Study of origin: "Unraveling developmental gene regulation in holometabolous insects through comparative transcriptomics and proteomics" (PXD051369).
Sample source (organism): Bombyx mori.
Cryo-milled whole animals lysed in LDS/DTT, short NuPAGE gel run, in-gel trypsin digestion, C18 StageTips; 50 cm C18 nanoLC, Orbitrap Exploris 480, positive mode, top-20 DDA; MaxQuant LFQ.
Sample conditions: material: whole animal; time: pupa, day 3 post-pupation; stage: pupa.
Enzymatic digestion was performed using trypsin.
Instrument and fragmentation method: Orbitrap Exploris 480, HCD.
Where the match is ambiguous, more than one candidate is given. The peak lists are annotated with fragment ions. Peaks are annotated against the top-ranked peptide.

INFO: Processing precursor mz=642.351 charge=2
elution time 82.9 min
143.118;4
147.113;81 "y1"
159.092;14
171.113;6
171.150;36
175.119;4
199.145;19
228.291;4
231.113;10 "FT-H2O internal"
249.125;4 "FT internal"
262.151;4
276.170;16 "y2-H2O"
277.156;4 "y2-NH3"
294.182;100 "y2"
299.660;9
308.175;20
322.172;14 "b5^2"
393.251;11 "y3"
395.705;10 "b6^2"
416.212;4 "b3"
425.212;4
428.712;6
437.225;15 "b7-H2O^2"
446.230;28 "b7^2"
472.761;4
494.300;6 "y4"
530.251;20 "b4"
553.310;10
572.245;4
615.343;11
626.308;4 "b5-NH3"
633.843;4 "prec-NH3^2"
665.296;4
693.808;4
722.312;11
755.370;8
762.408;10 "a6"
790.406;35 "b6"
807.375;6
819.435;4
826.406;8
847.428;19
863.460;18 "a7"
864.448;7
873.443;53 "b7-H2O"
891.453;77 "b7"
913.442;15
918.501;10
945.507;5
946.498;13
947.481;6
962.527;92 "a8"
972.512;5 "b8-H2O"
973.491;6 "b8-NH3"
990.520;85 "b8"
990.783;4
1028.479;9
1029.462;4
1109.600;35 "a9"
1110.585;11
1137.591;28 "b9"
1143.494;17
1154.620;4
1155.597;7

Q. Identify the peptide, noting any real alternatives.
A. RVC[Carbamidomethyl]NIFTVFK
Confidence in the match: 99%
Runners-up: none in contention

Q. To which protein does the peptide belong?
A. Sex-specific storage-protein 1 (SP1, P09179), residues 435 to 444; number of other genes with the same peptide: 1.

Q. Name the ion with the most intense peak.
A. The ion observed at m/z 294.182 is y2. It represents the last 2 residues (FK), charge 1+.